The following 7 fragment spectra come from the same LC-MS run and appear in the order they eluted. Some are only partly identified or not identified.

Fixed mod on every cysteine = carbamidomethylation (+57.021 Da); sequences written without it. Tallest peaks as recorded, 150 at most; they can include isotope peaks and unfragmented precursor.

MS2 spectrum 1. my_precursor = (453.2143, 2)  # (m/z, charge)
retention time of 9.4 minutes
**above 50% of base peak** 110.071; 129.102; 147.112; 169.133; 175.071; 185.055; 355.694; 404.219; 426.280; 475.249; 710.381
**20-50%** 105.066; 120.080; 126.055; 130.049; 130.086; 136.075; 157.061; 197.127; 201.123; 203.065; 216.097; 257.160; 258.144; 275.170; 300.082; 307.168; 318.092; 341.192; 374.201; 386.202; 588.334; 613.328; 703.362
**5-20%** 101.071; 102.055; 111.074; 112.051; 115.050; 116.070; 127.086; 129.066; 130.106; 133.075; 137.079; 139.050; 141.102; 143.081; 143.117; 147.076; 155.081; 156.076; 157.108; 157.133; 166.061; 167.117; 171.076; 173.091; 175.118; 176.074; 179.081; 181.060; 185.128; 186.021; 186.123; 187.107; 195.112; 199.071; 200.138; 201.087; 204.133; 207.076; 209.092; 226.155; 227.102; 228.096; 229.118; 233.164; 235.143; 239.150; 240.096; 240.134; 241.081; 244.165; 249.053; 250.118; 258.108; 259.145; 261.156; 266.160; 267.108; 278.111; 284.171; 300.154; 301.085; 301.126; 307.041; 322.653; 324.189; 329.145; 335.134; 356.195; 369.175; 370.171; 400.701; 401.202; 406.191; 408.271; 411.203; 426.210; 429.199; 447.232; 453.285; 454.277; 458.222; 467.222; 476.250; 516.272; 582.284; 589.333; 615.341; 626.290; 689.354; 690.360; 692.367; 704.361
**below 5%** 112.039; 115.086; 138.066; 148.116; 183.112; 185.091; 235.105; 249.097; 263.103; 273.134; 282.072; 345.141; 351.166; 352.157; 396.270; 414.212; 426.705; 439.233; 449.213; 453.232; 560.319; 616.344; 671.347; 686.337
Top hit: DSDLAEQK
Conf.: 95%
Peak labels:
ion	m/z
a2	175.071
y1-H2O	129.102
b2-H2O	185.055
y4	475.249
y1	147.112
y2-NH3	258.144
y1-NH3	130.086
b2	203.065
b3-H2O	300.082
y2	275.170
y3-H2O	386.202
b3	318.092
y2-H2O	257.160
y6	703.362
y5	588.334
Q immonium	101.071
int(DLA)	300.154
y4 isotope	476.250
y6 isotope	704.361
y5 isotope	589.333
y2-NH3 isotope	259.145
E immonium	102.055
y4-NH3	458.222
int(AEQ)	329.145
b3-H2O isotope	301.085
a2 isotope	176.074
y1-H2O isotope	130.106
int(DLAE)	429.199
y6-NH3	686.337
y1 isotope	148.116

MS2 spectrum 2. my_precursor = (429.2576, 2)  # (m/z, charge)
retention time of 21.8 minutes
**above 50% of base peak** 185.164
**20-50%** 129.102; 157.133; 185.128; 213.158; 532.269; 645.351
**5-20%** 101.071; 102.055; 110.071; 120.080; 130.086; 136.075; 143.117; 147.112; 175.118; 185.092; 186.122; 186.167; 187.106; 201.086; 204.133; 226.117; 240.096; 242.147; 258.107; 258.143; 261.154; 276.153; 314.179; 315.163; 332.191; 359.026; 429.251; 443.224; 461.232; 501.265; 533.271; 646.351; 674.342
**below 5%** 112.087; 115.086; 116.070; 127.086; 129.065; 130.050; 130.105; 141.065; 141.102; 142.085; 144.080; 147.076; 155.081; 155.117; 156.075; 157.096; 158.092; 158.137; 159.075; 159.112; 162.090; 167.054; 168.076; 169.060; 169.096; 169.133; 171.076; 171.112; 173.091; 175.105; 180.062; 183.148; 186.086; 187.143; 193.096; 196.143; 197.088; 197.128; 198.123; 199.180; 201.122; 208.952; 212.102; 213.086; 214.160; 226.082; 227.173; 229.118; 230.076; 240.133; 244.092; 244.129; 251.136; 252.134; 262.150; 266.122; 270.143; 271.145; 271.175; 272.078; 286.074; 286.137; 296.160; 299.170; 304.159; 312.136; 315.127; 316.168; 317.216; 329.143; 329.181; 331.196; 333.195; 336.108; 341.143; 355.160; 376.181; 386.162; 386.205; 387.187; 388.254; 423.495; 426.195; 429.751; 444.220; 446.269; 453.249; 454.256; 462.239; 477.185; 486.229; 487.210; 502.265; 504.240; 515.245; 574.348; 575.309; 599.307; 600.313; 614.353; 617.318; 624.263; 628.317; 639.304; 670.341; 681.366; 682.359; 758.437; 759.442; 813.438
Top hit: VIIAEQGK
Conf.: 99%
Peak labels:
ion	m/z
a2	185.164
int(IA-CO)	157.133
y6	645.351
y1-H2O	129.102
b2	213.158
y5	532.269
int(IA)	185.128
y2	204.133
y3-NH3	315.163
y1	147.112
y3	332.191
y1-NH3	130.086
y6 isotope	646.351
y3-H2O	314.179
y4	461.232
E immonium	102.055
Q immonium	101.071
a2 isotope	186.167
y4-H2O	443.224
int(AE)	201.086
y2-NH3	187.106
int(EQ)	258.107
y2-H2O	186.122
y5 isotope	533.271
int(EQ-H2O)	240.096
int(II-CO)	199.180
int(AEQ)	329.143
int(QG-CO)	158.092
y7	758.437
y1-H2O isotope	130.105
int(AE-CO)	173.091
y3 isotope	333.195
int(QG)	186.086
y7 isotope	759.442
int(AEQG)	386.162
int(EQG)	315.127
b2 isotope	214.160
y5-NH3	515.245
int(IA-CO) isotope	158.137
int(II)	227.173
y3-NH3 isotope	316.168
y4 isotope	462.239

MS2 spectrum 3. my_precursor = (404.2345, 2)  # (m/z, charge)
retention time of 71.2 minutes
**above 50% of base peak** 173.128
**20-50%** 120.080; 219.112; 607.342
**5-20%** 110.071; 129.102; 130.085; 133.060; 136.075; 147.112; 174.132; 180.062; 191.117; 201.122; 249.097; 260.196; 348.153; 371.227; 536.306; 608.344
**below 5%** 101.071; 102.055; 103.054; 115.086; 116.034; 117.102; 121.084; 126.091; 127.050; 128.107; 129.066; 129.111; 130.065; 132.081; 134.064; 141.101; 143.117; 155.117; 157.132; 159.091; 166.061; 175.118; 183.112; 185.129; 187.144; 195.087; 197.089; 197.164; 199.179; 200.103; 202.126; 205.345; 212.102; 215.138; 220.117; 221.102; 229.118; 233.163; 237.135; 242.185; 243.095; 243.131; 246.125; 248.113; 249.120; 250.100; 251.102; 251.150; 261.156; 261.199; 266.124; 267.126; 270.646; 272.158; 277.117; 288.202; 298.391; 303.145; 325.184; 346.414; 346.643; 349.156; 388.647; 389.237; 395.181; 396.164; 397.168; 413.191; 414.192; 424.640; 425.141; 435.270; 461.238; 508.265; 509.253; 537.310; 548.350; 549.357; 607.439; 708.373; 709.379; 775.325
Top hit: SLAFELK
Conf.: 80%
Not ruled out: something unlisted 20%
Peak labels:
ion	m/z
a2	173.128
F immonium	120.080
y5	607.342
int(AF)	219.112
y1-H2O	129.102
y2	260.196
b2	201.122
y1	147.112
int(AFE)	348.153
int(AF-CO)	191.117
y3-H2O	371.227
y5 isotope	608.344
y1-NH3	130.085
a2 isotope	174.132
y4	536.306
int(FE)	277.117
y3	389.237
F immonium isotope	121.084
int(AF) isotope	220.117
y2-H2O	242.185
int(AFE) isotope	349.156
int(FE-CO)	249.120
int(EL-CO)	215.138
y4 isotope	537.310
y2 isotope	261.199
int(LAFE)	461.238
b2-H2O	183.112
int(LA-CO)	157.132
b2 isotope	202.126
b3	272.158
int(EL)	243.131
E immonium	102.055
int(LA)	185.129

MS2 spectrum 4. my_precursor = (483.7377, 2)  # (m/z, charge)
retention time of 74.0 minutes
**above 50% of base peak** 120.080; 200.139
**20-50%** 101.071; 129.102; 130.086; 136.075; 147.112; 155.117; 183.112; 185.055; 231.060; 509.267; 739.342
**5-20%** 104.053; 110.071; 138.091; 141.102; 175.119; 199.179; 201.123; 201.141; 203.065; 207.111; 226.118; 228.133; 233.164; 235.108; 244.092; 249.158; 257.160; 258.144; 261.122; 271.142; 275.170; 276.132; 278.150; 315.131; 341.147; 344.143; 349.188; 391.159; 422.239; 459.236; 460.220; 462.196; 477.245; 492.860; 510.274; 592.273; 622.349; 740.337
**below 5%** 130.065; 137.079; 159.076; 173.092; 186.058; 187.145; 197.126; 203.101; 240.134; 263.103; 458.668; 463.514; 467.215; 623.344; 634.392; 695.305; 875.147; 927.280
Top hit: NLFDQAMK
Conf.: 98%
Peak labels:
ion	m/z
a2	200.139
F immonium	120.080
y1-H2O	129.102
y6	739.342
y1	147.112
y1-NH3	130.086
Q immonium	101.071
y2	278.150
y5	592.273
y3	349.188
int(FDQ)	391.159
int(FDQA)	462.196
b2	228.133
M immonium	104.053
y4	477.245
int(DQA)	315.131
y4-NH3	460.220
y2-NH3	261.122
a2 isotope	201.141
y4-H2O	459.236

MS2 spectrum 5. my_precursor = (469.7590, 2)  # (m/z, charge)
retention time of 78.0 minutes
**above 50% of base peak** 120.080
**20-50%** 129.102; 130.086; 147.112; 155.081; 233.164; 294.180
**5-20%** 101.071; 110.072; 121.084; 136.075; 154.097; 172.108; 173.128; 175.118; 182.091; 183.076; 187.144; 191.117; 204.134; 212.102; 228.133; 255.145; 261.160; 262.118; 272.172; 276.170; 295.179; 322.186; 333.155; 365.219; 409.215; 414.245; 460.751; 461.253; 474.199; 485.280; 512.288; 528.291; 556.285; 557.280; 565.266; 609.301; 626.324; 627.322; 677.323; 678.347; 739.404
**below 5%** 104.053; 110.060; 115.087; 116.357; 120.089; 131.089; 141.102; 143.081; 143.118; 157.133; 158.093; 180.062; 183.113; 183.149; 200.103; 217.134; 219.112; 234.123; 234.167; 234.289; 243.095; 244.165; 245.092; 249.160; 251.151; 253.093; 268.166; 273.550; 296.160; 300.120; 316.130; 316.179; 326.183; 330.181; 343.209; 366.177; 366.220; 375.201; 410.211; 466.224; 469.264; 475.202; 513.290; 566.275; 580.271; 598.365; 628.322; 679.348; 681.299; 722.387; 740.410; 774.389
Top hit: unknown

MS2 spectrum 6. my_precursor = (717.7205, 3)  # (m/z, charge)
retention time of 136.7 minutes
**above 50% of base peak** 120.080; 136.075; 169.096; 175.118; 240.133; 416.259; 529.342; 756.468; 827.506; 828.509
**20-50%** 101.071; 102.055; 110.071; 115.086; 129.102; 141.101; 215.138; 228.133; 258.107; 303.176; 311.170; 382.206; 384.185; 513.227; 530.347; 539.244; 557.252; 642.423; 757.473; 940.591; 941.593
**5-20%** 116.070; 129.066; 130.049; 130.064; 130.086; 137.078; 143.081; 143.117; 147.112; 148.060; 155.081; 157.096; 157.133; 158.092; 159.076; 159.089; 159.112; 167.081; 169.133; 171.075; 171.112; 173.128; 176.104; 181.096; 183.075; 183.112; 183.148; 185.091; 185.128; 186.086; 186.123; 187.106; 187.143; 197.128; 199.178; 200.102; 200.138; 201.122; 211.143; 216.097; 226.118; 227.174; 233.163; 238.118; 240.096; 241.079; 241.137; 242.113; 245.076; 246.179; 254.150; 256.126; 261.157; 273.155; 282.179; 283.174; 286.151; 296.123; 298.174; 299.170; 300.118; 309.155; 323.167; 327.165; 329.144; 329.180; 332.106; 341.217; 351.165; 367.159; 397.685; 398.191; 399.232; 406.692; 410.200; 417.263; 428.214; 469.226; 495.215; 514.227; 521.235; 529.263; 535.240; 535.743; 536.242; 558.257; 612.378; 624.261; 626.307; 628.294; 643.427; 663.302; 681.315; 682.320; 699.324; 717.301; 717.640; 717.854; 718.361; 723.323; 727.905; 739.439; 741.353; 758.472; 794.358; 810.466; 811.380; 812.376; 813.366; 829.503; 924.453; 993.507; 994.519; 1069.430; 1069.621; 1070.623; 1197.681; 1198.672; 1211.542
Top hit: unassigned

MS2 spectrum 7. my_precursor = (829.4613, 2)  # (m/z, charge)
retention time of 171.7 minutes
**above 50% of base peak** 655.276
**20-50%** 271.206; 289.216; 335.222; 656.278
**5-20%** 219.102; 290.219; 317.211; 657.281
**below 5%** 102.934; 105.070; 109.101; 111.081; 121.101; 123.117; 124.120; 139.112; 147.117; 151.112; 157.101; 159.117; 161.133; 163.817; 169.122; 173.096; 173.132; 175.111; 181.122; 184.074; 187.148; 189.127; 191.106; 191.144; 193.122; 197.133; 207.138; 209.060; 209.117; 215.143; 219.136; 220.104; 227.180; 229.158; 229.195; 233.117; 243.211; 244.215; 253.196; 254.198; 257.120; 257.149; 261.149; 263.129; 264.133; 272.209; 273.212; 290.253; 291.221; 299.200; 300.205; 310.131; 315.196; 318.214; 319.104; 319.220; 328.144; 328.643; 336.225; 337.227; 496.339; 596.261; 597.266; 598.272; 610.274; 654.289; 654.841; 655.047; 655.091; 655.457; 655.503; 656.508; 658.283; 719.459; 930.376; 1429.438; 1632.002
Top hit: not identified

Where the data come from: Proteolysis: trypsin. Fragmentation by HCD; spectra measured on Q Exactive.